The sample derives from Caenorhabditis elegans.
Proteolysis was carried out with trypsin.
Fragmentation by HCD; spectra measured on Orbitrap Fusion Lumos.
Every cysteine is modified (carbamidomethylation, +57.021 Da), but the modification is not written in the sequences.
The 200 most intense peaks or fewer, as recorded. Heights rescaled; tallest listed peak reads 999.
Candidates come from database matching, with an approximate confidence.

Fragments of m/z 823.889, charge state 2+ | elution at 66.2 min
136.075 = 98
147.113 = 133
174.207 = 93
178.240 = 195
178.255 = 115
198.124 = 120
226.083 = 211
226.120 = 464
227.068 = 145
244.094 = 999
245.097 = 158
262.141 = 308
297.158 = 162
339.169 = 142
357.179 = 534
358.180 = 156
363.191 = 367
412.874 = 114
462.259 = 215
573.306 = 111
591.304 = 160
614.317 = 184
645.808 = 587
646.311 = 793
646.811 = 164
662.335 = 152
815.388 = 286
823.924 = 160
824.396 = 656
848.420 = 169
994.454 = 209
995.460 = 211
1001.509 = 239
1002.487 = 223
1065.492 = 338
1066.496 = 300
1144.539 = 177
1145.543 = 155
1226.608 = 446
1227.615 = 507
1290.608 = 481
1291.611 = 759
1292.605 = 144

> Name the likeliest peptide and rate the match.
QDLPQAM(ox)NAAEVTDK (prob. 99%)

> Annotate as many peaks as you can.
  147.113 y1+
  198.124 internal-PQ-CO
  226.083 b2-H2O+
  226.120 internal-PQ
  227.068 b2-NH3+
  244.094 b2+
  245.097 b2+ isotope
  262.141 y2+
  297.158 internal-PQA
  339.169 b3-H2O+
  357.179 b3+
  358.180 b3+ isotope
  363.191 y3+
  462.259 y4+
  591.304 y5+
  645.808 y12++
  646.311 y12++ isotope
  646.811 y12++ 2nd isotope
  662.335 y6+
  815.388 prec-NH3++
  994.454 y9+
  995.460 y9+ isotope
  1065.492 y10+
  1066.496 y10+ isotope
  1226.608 y12-CH4SO+
  1227.615 y12-CH4SO+ isotope
  1290.608 y12+
  1291.611 y12+ isotope
  1292.605 y12+ 2nd isotope